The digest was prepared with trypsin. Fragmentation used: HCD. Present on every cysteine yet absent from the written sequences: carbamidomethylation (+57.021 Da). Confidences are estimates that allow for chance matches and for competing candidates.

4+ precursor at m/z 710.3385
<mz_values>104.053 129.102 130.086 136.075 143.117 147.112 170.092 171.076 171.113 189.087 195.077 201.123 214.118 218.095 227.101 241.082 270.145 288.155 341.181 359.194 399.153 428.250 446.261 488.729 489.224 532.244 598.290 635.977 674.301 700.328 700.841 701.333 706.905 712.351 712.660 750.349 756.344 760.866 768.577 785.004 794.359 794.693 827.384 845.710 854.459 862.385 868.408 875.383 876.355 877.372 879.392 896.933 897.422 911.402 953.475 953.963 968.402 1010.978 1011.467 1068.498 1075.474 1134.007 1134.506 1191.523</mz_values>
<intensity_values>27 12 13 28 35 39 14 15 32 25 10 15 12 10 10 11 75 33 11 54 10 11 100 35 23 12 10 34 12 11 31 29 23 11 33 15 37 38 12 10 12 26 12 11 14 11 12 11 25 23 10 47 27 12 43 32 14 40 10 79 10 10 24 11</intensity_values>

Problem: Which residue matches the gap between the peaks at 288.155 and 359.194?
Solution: Observed difference: 71.039. Matching residue: alanine (A). Residue mass: 71.037.

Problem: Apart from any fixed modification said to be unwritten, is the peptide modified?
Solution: Yep: deamidation on N8.

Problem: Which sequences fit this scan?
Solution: STVAVNMN(+0.98)DLGSQPHEDREPVDPTTK - high, 90%

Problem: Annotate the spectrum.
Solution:
- 104.053: immonium M
- 129.102: y1-H2O
- 130.086: y1-NH3
- 143.117: int. VA-CO
- 147.112: y1
- 171.076: b2-H2O
- 171.113: int. VA
- 189.087: b2
- 201.123: int. TV
- 214.118: int. VN
- 227.101: int. EP
- 270.145: b3-H2O
- 288.155: b3
- 341.181: b4-H2O
- 359.194: b4
- 428.250: y4-H2O
- 446.261: y4
- 598.290: y16^3
- 635.977: y17^3
- 712.351: y12^2
- 712.660: y19^3
- 756.344: y20^3
- 760.866: y13^2
- 794.359: y21^3
- 794.693: y21^3 isotope
- 827.384: y22^3
- 868.408: y15^2
- 896.933: y16^2
- 953.475: y17^2
- 1010.978: y18^2
- 1068.498: y19^2
- 1134.007: y20^2
- 1134.506: y20^2 isotope